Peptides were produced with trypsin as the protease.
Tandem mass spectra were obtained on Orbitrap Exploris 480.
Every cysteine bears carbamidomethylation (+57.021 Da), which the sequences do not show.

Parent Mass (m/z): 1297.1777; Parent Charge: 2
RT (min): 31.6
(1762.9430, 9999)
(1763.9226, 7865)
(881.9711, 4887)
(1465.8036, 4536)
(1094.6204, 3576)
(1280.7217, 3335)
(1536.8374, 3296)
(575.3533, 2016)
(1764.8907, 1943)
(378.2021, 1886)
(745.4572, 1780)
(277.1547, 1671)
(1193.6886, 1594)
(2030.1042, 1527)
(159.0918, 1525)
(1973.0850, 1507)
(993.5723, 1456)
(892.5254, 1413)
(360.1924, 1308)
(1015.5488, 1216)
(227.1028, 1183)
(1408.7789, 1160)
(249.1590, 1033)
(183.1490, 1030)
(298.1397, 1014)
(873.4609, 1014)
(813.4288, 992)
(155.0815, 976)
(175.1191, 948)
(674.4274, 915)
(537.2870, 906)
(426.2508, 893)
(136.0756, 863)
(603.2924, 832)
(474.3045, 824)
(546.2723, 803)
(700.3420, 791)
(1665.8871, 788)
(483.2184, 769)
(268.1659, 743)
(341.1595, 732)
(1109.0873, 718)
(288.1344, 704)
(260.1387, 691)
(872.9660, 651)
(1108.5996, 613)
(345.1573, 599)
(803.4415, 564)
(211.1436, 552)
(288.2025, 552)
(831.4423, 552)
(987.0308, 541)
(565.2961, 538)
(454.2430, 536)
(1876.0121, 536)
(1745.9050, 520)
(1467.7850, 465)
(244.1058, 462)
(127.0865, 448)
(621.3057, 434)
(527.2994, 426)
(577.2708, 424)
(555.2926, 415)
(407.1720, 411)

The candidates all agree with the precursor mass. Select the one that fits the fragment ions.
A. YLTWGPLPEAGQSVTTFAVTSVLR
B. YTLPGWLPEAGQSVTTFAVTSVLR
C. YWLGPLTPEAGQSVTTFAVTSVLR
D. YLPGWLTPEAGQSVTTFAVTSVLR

A
b and y ions with a match: 26 for A, 21 for B, 18 for C and 19 for D.

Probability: 90%
Identified fragments: 1762.94 -> y17, 881.97 -> y17 2+, 1465.80 -> y14, 1094.62 -> y10, 1280.72 -> y12, 1536.84 -> y15, 575.35 -> y5, 378.20 -> b3, 745.46 -> y7, 277.15 -> b2, 1193.69 -> y11, 2030.10 -> y20, 159.09 -> W immonium, 1973.09 -> y19, 993.57 -> y9, 892.53 -> y8, 360.19 -> b3-H2O, 1015.55 -> y20 2+, 227.10 -> internal PE, 1408.78 -> y13, 249.16 -> a2, 183.15 -> internal PL-CO, 298.14 -> internal PEA, 873.46 -> y17-NH3 2+, 813.43 -> b7-H2O, 155.08 -> internal GP, 175.12 -> y1, 136.08 -> Y immonium, 603.29 -> b5-H2O, 474.30 -> y4, 546.27 -> b4-H2O, 700.34 -> b6-H2O, 1665.89 -> y16, 483.22 -> internal PEAGQ, 268.17 -> internal GPL, 341.16 -> internal WGP, 288.13 -> internal TW, 260.14 -> internal TW-CO, 872.97 -> y17-H2O 2+, 1108.60 -> y21 2+, 345.16 -> internal TWG, 803.44 -> a7, 211.14 -> internal PL, 288.20 -> y2, 831.44 -> b7, 987.03 -> y19 2+, 565.30 -> internal PLPEAG, 454.24 -> internal WGPL, 1876.01 -> y18, 1745.91 -> y17-NH3, 244.11 -> internal WG, 127.09 -> internal GP-CO, 621.31 -> b5